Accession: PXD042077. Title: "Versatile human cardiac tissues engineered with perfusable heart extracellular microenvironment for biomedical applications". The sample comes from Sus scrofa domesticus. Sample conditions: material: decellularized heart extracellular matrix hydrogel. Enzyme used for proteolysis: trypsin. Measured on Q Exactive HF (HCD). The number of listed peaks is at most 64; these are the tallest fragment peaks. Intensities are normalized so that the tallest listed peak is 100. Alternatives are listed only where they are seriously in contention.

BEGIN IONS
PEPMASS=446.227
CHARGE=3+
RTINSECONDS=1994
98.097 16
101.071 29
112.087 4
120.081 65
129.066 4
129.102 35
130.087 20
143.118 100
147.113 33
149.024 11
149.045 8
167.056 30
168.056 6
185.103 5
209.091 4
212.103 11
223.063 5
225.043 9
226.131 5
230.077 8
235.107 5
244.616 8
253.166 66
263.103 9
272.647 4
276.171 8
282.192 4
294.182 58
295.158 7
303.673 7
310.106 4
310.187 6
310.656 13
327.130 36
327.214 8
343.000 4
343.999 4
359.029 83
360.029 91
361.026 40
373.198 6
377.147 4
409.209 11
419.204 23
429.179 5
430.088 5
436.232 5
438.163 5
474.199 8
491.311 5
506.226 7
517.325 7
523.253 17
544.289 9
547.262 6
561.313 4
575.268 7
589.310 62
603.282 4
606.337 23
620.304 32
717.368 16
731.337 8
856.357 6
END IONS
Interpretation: [Carbamidomethyl]-LRFDQPNDFK, probability 0.70; else something else, probability 0.30
Precursor neutral mass: 1335.659 Da
Fragment matches: 101.071 = imm Q, 112.087 = imm R-NH3, 120.081 = imm F, 129.102 = y1-H2O, 130.087 = y1-NH3, 143.118 = a1, 147.113 = y1, 212.103 = int PN, 230.077 = int ND, 235.107 = int FD-CO, 263.103 = int FD, 276.171 = y2-H2O, 294.182 = y2, 295.158 = b4++, 310.187 = b2-NH3, 310.656 = y5++, 327.130 = int PND, 327.214 = b2, 377.147 = int NDF, 409.209 = y3, 419.204 = int RFD, 474.199 = int PNDF, 506.226 = y4-NH3, 523.253 = y4, 547.262 = int RFDQ, 561.313 = a4, 575.268 = y9-NH3++, 589.310 = b4, 603.282 = y5-NH3, 620.304 = y5, 717.368 = b5, 731.337 = y6-NH3